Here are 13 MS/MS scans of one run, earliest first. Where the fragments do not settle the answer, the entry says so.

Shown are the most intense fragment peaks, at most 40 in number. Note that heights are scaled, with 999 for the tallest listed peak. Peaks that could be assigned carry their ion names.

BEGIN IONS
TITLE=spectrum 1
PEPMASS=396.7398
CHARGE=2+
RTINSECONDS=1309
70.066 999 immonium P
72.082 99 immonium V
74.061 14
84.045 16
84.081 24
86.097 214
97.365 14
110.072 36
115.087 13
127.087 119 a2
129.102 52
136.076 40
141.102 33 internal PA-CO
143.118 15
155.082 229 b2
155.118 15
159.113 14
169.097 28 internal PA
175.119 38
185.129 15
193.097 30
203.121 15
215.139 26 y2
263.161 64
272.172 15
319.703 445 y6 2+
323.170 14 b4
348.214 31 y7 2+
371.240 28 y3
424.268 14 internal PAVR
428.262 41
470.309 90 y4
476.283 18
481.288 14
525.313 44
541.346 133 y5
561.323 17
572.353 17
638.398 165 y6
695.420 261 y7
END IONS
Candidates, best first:
  PGPAVRPV	99%
Elemental formula: C36H61N11O9 | Backbone bonds with an ion: 6 of 7 | Measured neutral mass: 791.465 Da

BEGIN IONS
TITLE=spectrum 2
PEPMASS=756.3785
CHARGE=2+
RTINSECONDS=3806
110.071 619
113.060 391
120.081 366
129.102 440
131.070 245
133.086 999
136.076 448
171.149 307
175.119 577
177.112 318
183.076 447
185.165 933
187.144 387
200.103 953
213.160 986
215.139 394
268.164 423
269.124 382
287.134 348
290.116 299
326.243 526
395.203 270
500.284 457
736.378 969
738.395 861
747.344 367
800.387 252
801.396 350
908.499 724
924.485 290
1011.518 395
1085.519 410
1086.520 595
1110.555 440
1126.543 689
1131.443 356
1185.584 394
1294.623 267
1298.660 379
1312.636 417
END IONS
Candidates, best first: no peptide assigned
Measured neutral mass: 1510.742 Da

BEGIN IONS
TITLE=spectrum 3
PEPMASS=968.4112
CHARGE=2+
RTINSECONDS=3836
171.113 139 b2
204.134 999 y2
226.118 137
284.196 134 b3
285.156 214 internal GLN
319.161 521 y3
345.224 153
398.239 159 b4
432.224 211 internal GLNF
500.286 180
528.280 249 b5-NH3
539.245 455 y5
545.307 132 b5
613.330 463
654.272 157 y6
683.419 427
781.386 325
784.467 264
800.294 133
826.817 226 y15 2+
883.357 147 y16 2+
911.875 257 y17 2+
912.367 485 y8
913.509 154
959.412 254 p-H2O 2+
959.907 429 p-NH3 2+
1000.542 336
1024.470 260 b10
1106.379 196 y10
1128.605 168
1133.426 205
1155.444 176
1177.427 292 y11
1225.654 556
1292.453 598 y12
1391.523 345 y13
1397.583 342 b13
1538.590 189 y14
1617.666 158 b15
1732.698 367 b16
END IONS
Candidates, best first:
  IGLNFVDAGDEEDGYDGK plus a sodium ion in place of a proton (+21.982 Da), site not determined	90%
Measured neutral mass: 1934.808 Da

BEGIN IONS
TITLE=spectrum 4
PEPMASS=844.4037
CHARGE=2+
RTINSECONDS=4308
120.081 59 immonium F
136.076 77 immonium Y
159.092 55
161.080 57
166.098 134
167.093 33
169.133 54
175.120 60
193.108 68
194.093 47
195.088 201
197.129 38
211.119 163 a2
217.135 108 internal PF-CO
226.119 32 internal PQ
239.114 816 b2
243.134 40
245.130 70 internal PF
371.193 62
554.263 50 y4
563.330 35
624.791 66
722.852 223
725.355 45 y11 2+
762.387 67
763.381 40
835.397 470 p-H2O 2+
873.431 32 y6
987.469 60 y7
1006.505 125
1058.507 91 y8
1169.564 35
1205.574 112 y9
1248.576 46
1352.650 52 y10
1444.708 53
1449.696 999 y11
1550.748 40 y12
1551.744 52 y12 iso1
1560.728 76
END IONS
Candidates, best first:
  HTPFFANYRPQFY	99%
Elemental formula: C83H106N20O19 | Backbone bonds with an ion: 8 of 12 | Measured neutral mass: 1686.793 Da

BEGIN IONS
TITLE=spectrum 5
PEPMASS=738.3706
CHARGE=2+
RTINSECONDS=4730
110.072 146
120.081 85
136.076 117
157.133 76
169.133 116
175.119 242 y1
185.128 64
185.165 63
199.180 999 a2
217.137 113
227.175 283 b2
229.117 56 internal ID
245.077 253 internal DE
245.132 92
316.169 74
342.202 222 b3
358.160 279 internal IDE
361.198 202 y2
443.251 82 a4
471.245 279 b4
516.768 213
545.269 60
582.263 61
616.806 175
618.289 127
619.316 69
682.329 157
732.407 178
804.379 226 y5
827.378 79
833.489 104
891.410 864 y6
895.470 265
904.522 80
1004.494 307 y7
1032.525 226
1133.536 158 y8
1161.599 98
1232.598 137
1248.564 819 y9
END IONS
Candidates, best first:
  LIDEISWQEWR as its M+1 isotope	99%
Elemental formula: C68H99N17O20 | Backbone bonds with an ion: 7 of 10 | Measured neutral mass: 1474.727 Da (M+1 peak)

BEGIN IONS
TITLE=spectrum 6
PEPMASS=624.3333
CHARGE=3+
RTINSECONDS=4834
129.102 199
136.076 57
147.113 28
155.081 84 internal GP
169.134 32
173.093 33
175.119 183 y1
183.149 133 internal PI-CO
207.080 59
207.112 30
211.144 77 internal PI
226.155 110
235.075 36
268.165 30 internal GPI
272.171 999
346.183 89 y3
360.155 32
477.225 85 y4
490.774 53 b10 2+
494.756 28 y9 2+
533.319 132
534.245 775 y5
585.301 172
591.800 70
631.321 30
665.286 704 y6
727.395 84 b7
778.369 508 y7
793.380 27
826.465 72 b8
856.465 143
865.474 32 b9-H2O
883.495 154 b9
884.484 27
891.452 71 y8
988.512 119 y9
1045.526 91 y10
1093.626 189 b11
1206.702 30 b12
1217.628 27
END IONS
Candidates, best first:
  LKAN(deam)GLEVGPILMGMGNR	90%
Elemental formula: C80H139N23O24S2 | Backbone bonds with an ion: 10 of 17 | Measured neutral mass: 1869.978 Da

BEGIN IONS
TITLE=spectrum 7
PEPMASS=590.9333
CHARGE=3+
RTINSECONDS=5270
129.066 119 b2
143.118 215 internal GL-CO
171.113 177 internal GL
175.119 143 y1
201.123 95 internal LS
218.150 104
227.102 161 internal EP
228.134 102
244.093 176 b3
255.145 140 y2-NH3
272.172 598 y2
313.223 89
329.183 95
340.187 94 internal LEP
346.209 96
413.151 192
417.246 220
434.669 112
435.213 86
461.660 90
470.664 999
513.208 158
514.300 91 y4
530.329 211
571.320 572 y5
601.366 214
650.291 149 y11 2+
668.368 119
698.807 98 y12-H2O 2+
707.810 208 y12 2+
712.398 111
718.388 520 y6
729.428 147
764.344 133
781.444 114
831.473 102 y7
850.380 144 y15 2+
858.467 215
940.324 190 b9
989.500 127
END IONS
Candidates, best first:
  AGDIDLSDDIFGLEPR plus a calcium ion in place of two protons (+37.947 Da), site not determined	90%
Measured neutral mass: 1769.778 Da

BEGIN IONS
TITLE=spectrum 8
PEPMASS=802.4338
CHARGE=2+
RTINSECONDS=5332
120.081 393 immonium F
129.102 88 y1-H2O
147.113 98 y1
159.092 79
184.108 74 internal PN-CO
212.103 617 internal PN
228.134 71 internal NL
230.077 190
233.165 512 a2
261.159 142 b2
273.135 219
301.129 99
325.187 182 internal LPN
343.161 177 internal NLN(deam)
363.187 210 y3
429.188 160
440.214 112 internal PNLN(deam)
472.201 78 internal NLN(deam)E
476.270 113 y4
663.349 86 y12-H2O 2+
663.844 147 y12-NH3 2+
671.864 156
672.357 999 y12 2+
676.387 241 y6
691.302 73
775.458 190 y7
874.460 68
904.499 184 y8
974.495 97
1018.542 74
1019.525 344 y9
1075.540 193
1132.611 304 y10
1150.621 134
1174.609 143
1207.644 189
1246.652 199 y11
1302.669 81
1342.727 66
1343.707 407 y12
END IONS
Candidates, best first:
  FLPNLN(deam)EVSLLSEK	95%
Elemental formula: C73H118N16O24 | Backbone bonds with an ion: 10 of 13 | Measured neutral mass: 1602.853 Da

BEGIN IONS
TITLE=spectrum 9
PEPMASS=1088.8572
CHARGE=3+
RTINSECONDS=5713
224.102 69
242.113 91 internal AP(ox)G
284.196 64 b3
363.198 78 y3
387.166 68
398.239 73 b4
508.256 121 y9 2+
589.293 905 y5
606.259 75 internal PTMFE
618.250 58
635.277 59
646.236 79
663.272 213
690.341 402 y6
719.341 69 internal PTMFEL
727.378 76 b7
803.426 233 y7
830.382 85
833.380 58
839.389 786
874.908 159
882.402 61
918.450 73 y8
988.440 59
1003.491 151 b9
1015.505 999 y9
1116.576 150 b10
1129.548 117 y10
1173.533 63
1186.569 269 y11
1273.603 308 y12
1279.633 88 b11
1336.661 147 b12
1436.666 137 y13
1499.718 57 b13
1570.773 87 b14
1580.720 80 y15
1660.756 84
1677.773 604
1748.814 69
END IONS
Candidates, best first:
  AIVNPTMFELYGYAP(ox)GSYSGNPDLTPETSR as its M+1 isotope	90%
Elemental formula: C145H215N35O49S | Backbone bonds with an ion: 20 of 29 | Measured neutral mass: 3263.550 Da (M+1 peak)

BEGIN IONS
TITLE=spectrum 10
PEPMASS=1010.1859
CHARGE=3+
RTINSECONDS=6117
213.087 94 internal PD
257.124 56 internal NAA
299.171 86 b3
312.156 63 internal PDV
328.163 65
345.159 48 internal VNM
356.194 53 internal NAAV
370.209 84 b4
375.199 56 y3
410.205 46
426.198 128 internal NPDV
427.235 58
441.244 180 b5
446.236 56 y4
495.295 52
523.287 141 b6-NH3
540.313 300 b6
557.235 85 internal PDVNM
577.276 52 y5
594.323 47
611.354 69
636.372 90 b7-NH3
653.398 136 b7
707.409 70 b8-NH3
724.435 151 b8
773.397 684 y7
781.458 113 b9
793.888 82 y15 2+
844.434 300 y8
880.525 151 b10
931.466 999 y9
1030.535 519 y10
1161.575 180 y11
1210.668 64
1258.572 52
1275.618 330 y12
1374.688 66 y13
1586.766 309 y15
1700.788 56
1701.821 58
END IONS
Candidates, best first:
  ALNAAVIAGVM(ox)QATNPDVNMVSAPVMAAER as its M+1 isotope	85%
Elemental formula: C127H215N37O42S3 | Backbone bonds with an ion: 19 of 29 | Measured neutral mass: 3027.536 Da (M+1 peak)

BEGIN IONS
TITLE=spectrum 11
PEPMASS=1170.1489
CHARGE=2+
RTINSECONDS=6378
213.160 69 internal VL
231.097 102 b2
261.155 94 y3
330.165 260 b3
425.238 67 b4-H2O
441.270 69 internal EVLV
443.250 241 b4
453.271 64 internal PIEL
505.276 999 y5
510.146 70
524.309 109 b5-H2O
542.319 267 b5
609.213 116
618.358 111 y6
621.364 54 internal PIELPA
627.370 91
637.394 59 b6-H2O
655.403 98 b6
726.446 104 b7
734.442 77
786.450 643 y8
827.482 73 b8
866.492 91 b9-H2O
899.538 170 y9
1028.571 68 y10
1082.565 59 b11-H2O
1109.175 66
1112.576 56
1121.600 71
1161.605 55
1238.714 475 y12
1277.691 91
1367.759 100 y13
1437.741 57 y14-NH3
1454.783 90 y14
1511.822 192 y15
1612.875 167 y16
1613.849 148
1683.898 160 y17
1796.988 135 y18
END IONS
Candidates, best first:
  TEVLVLATGSEPIELPALPFGGK as its M+1 isotope	99%
Elemental formula: C108H176N24O33 | Backbone bonds with an ion: 16 of 22 | Measured neutral mass: 2338.283 Da (M+1 peak)

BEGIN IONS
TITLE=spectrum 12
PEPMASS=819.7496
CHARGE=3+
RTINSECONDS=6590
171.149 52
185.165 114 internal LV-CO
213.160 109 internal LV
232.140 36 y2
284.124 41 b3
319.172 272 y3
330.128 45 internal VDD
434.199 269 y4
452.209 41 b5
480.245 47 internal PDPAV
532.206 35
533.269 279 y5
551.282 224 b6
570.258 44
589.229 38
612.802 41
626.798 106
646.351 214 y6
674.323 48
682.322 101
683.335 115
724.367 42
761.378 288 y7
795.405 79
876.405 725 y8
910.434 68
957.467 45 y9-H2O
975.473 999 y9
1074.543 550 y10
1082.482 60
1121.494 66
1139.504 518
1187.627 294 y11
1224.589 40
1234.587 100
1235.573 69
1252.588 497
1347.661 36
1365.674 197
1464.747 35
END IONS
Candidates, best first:
  APDPAVM(ox)LDGDGILVVDDLVDSGR as its M+2 isotope	90%
Elemental formula: C104H171N27O39S | Backbone bonds with an ion: 13 of 23 | Measured neutral mass: 2456.227 Da (M+2 peak)

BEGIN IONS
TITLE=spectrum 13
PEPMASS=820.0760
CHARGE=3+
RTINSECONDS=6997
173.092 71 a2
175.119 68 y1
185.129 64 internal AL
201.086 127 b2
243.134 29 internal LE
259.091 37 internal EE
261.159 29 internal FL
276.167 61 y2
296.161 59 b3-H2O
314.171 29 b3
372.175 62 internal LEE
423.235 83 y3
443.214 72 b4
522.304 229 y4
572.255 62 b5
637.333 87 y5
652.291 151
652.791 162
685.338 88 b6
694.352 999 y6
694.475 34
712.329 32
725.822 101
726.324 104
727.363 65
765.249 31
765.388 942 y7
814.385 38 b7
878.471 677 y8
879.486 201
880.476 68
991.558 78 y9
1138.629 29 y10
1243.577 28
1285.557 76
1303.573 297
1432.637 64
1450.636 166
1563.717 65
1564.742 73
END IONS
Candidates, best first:
  EALEELEKDM(ox)DFLLAGDVFTR as its M+1 isotope	90%
Elemental formula: C108H169N25O38S | Backbone bonds with an ion: 16 of 20 | Measured neutral mass: 2457.206 Da (M+1 peak)

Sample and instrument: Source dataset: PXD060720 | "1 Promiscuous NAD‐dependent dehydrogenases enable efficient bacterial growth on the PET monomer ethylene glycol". The sample derives from Paracoccus denitrificans SD1. Experimental condition: material: cells. Proteins were cut into peptides with trypsin. The peptide ions were fragmented by HCD; the mass spectrometer was Orbitrap Exploris 480.